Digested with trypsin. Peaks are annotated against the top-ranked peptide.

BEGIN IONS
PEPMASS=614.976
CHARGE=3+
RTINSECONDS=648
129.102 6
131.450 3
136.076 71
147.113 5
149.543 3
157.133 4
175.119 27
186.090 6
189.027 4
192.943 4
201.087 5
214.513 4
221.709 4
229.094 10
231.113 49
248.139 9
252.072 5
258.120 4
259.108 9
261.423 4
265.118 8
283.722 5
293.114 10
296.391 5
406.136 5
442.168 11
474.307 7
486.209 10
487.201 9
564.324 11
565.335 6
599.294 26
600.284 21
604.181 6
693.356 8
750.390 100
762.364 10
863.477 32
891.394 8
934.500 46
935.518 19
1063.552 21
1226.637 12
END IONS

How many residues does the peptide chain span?
It contains 15 residues.

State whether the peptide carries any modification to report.
No, none to report.

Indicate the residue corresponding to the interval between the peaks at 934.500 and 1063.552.
The spacing comes out at 129.052. That corresponds to glutamate (E), residue mass 129.043.

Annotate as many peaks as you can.
175.12 is y1, 564.32 is y4, 693.36 is y5, 750.39 is y6, 863.48 is y7, 934.50 is y8, 1063.55 is y9, 1226.64 is y10, 258.12 is b2-H2O, 259.11 is b2-NH3, 486.21 is b4-H2O, 487.20 is b4-NH3, 599.29 is b5-H2O, 600.28 is b5-NH3, 762.36 is b6-H2O, 891.39 is b7-H2O, 248.14 is a2, 201.09 is EA internal, 229.09 is NN internal, 265.12 is YE-CO internal, 293.11 is YE internal, 136.08 is immonium Y

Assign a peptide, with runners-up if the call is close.
QFNNLYEALGENFKR - confident

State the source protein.
Glutathionylspermidine synthase preATP-grasp family protein (EC574_00215, A0A083YCV7, Helicobacter pylori), residues 144 to 158; it is shared, with other genes numbering 37.

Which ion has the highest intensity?
The ion at m/z 750.390 is y6, corresponding to the last 6 residues (GENFKR), charge 1+.